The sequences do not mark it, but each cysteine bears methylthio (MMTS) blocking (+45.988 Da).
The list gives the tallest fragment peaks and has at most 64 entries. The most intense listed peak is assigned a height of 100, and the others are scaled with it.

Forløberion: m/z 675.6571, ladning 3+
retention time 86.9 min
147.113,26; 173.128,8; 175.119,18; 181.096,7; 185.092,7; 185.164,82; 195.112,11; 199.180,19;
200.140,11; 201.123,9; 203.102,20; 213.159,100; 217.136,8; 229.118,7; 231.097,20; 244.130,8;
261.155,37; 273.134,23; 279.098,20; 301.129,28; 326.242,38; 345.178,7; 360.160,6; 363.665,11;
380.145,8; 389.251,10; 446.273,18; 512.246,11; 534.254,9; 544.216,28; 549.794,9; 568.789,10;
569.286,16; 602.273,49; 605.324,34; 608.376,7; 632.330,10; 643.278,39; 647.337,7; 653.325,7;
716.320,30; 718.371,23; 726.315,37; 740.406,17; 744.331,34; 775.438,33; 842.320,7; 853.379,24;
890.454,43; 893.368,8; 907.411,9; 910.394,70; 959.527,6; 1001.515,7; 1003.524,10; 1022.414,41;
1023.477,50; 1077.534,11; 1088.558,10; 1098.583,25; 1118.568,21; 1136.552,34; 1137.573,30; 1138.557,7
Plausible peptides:
- HYAGDVTYDIDGITDKNK (0.99)
Modifications: none
Theoretical neutral mass: 2023.9487 Da
Explained intensity: 34%
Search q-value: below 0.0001
From protein: Myosin-5 (MYO5, Q04439)
Location: 525-542
Protein's organism: Saccharomyces cerevisiae
Order taken from the database: H1-Y2, A3-D5, G12-I13, T14-D15
Assignments:
147.113,y1
244.130,y2-NH3
261.155,y2
273.134,a2
301.129,b2
345.178,internal TDK
363.665,b7-H2O²⁺
380.145,internal TYD
389.251,y3
544.216,b5
605.324,y5
643.278,b6
726.315,b7-H2O
744.331,b7
775.438,y7
890.454,y8
1022.414,b9
1118.568,y10

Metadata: Species: Saccharomyces cerevisiae. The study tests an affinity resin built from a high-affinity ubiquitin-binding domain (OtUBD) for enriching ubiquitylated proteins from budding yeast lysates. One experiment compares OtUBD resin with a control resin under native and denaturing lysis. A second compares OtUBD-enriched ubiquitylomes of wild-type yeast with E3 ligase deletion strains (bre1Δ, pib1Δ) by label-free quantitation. Yeast grown in YPD to mid-log phase and lysed by cryogrinding with NEM. Lysate was native or urea-denatured, then pulled down with OtUBD or control resin and eluted with glycine pH 2.5. Proteins were MMTS-alkylated, trypsin-digested and analysed by LC-MS/MS on a Q Exactive. Recorded for this sample: material: whole cell lysate, affinity pulldown eluate; medium: YPD; time: mid-exponential phase. The enzyme used for digestion was trypsin. Analysis was carried out on Q Exactive.